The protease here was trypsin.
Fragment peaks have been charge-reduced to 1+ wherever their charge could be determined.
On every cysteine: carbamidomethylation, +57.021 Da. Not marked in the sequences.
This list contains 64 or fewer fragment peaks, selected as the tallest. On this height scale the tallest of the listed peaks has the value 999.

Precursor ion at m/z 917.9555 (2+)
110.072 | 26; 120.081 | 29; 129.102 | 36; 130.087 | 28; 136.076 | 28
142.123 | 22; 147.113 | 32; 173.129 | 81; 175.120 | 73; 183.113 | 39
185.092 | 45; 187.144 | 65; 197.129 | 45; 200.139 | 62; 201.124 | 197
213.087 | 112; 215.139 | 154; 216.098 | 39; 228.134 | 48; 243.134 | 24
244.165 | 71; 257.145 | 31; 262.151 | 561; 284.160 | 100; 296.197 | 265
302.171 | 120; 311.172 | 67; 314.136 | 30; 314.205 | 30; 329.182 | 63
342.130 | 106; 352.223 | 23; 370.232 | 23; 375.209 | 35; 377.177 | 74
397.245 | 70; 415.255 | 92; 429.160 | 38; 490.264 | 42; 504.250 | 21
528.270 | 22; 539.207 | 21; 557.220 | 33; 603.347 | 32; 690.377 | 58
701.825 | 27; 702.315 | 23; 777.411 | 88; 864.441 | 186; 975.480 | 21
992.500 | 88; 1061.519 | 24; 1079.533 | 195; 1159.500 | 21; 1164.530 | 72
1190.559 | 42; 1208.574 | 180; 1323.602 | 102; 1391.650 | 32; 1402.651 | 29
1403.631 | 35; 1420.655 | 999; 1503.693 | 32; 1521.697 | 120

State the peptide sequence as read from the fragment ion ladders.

The precursor ion (m/z 917.9555, charge 2+) has a neutral mass of 1833.896 Da.

y-ion ladder, read starting at the C-terminus, from H2O plus a proton (19.018):
y1 175.120: +156.102 = R
y2 262.151: +87.031 = S
y3 377.177: +115.026 = D
y4 490.264: +113.087 = L/I
y5 603.347: +113.083 = L/I
y6 690.377: +87.030 = S
y7 777.411: +87.034 = S
y8 864.441: +87.030 = S
y9 992.500: +128.059 = Q
y10 1079.533: +87.033 = S
y11 1208.574: +129.041 = E
y12 1323.602: +115.028 = D
y13 1420.655: +97.053 = P
y14 1521.697: +101.042 = T
From the final y ion to the whole peptide (MH+): 313.21 = an unread stretch

The b ions, taken from the N-terminus, build up from a proton (1.007):
b2 201.124: +200.117 = a gap that may be L/I + S, or T + V (this step gives no order)
b3 314.205: +113.081 = L/I
b4 415.255: +101.050 = T

Combined: [gap 200.117]LTPDESQSSSLLDSR. These steps give only the mass of each gap. Any L could be I.

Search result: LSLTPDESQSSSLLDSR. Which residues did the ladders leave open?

200.117 = LS (calculated 200.116)
Total: 1833.896 Da calculated, 1833.896 Da from the precursor.

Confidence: almost certain, 99%
Fragment ions: y(1) = 175.12 | y(2) = 262.15 | y(3) = 377.18 | y(4) = 490.26 | y(5) = 603.35 | y(6) = 690.38 | y(7) = 777.41 | y(8) = 864.44 | y(9) = 992.50 | y(10) = 1079.53 | y(11) = 1208.57 | y(12) = 1323.60 | y(13) = 1420.66 | y(14) = 1521.70 | b(2) = 201.12 | b(3) = 314.21 | b(4) = 415.26 | y(9)-NH3 = 975.48 | y(10)-H2O = 1061.52 | y(11)-H2O = 1190.56 | y(13)-H2O = 1402.65 | y(13)-NH3 = 1403.63 | y(13)-H2O^2 = 701.83 | y(13)-NH3^2 = 702.32 | y(14)-H2O = 1503.69 | b(2)-H2O = 183.11 | b(3)-H2O = 296.20 | b(4)-H2O = 397.25 | a(2) = 173.13 | internal PD-CO = 185.09 | internal LT-CO = 187.14 | internal LT-H2O = 197.13 | internal PD = 213.09 | internal LT = 215.14 | internal SQ = 216.10 | internal SLT-H2O = 284.16 | internal SLT = 302.17 | internal TPD = 314.14 | internal PDE = 342.13 | internal PDES = 429.16 | internal PDESQ = 557.22